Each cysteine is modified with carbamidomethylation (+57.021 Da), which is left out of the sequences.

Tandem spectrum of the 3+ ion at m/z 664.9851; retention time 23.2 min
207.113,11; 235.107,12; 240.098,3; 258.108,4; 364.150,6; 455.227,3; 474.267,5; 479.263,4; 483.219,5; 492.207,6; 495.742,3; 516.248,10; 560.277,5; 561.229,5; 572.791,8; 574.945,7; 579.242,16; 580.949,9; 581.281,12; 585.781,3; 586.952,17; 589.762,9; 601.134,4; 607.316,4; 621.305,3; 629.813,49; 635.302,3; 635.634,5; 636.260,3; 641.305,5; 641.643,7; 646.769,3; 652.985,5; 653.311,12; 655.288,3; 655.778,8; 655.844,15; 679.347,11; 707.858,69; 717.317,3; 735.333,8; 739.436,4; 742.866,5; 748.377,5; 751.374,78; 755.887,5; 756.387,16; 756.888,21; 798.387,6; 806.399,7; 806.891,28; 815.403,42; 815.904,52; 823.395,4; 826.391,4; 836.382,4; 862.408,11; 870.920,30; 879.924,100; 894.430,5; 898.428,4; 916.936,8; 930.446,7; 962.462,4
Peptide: AYEQSGVNIHAGYEAVER
Reliability: high
Also possible: none
Calculated mass: 1991.9337 Da | Mass error: -0.1 ppm | Explained intensity: 74% | Backbone bonds with an ion: 12 of 17 | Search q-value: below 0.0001 | Protein: Phosphoribosylformylglycinamidine cyclo-ligase (purM, P67721) | Protein's organism: Staphylococcus aureus | Measured neutral mass: 1991.933 Da | Stretches of unproven order: G12-E14, A15-R18
Identified fragments: 474.267: y(4) | 823.395: y(7) | 894.430: y(8) | 516.248: y(9)²⁺ | 572.791: y(10)²⁺ | 629.813: y(11)²⁺ | 679.347: y(12)²⁺ | 707.858: y(13)²⁺ | 751.374: y(14)²⁺ | 815.403: y(15)²⁺ | 879.924: y(16)²⁺ | 586.952: y(16)³⁺ | 641.305: y(17)³⁺ | 235.107: b(2) | 364.150: b(3) | 492.207: b(4) | 579.242: b(5) | 636.260: b(6) | 735.333: b(7) | 962.462: b(9) | 585.781: b(11)²⁺ | 621.305: y(11)-NH3²⁺ | 742.866: y(14)-NH3²⁺ | 806.399: y(15)-H2O²⁺ | 806.891: y(15)-NH3²⁺ | 870.920: y(16)-H2O²⁺ | 561.229: b(5)-H2O | 717.317: b(7)-H2O | 207.113: a(2) | 240.098: EQ-H2O internal | 258.108: EQ internal | 641.643: y(17)³⁺ isotope | 815.904: y(15)²⁺ isotope

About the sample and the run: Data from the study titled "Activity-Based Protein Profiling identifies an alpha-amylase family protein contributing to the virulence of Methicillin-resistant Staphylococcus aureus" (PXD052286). The sample is from Staphylococcus aureus. Conditions of this sample: strain: USA300 JE2; material: cells; medium: tryptic soy agar with 100 mM MgCl2; time: 24 h growth; extract: streptavidin enrichment of probe-labelled proteins. Peptides were produced with trypsin as the protease. Fragmentation was carried out by CID, with LTQ Orbitrap as the instrument.